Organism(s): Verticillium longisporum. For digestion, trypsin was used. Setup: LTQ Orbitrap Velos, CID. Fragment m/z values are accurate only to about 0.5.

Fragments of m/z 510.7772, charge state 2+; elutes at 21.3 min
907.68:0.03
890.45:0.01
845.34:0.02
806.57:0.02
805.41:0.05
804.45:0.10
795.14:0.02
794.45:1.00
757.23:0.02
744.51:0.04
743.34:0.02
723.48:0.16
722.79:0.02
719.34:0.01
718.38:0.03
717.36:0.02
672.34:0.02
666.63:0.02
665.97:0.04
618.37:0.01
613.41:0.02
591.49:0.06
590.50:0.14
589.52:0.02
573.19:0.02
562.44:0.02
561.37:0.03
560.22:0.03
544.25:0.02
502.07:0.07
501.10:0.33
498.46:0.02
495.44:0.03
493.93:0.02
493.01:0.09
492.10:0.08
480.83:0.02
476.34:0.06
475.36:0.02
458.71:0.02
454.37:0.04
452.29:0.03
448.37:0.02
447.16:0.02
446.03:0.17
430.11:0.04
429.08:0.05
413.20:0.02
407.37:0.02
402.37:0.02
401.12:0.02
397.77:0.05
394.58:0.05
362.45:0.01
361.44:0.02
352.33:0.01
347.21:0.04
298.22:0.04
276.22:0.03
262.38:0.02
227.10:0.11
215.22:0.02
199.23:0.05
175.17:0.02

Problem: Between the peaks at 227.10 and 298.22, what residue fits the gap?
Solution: The residue mass of alanine (A) is 71.04, which matches the gap of 71.12.

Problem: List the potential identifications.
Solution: ILAGGNSNFK
Reliability: almost certain

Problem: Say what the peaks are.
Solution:
a2	199.23
b2	227.10
y2-H2O	276.22
b3	298.22
y8++	397.77
y9++	454.37
y4	495.44
y7	723.48
y8	794.45